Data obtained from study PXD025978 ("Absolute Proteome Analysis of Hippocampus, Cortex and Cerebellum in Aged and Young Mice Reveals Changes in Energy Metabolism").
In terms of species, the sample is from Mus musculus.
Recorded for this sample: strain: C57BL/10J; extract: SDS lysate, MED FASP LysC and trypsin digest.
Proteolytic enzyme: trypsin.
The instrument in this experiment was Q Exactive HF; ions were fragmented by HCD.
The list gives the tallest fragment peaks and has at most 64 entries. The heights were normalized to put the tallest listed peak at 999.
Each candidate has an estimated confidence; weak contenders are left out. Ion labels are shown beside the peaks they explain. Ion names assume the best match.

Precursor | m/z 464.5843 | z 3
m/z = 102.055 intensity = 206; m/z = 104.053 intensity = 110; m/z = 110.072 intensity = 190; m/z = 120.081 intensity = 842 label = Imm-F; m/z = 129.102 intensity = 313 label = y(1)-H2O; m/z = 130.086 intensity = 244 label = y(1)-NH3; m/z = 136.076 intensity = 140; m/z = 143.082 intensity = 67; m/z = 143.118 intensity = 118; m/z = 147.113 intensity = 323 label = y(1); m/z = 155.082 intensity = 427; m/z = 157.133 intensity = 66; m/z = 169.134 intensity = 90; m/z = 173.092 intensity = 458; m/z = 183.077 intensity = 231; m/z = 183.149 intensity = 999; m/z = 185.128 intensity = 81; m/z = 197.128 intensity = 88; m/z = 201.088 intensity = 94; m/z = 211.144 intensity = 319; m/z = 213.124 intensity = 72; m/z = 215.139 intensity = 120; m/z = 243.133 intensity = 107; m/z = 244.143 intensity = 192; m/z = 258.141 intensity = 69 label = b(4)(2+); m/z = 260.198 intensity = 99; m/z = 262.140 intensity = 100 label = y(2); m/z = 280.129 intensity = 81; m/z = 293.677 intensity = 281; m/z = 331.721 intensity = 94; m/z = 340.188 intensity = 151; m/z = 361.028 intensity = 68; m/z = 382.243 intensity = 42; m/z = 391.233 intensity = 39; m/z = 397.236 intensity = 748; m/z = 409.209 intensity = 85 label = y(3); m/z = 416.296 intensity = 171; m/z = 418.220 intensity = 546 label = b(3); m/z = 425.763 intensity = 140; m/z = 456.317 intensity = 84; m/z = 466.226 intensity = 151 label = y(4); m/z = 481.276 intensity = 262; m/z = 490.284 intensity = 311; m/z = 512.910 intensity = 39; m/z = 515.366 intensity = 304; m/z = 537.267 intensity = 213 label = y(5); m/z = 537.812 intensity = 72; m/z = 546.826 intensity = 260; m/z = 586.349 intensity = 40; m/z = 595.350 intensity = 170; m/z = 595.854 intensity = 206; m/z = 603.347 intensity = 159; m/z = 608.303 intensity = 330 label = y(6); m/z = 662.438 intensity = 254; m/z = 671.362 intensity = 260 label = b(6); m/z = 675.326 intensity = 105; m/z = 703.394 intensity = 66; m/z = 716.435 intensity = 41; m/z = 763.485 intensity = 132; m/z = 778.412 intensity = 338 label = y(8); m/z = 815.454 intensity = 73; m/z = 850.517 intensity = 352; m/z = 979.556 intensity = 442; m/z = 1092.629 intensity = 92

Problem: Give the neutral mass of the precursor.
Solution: From (m/z − 1.00728) × 3 we get 1390.731 Da.

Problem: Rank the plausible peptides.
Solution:
- FRNPVGIAAGFDK: 0.90